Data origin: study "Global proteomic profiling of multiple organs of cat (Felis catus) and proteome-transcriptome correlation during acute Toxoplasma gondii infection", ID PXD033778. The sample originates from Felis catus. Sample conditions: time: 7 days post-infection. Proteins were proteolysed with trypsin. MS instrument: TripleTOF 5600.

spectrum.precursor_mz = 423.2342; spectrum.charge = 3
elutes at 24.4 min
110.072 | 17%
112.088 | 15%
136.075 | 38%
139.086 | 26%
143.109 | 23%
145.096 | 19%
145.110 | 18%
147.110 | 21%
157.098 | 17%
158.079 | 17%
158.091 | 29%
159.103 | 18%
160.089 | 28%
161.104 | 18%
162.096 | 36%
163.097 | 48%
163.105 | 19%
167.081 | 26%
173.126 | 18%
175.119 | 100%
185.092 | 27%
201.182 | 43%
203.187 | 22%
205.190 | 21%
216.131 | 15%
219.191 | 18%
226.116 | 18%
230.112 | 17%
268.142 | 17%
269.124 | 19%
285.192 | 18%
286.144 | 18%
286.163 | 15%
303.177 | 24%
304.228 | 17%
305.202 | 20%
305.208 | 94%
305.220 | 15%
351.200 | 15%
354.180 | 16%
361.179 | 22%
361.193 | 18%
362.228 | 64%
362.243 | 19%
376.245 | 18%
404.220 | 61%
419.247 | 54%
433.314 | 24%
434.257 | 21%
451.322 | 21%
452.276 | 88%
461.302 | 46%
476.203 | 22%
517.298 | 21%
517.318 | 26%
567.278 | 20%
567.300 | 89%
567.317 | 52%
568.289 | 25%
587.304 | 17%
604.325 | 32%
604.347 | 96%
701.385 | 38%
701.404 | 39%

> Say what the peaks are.
imm R-NH3	112.088
y1-NH3	158.091
y1	175.119
y2	303.177
y6++	351.200
y3	404.220
b1	452.276
y4	517.318
b2	567.300
y5-NH3	587.304
y5	604.347
y6	701.385

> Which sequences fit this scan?
[iTRAQ8plex]-FDPSLTQR
Match confidence: 0.99

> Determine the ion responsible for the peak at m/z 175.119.
m/z 175.119 represents y1, namely the last residue (R), charge 1+.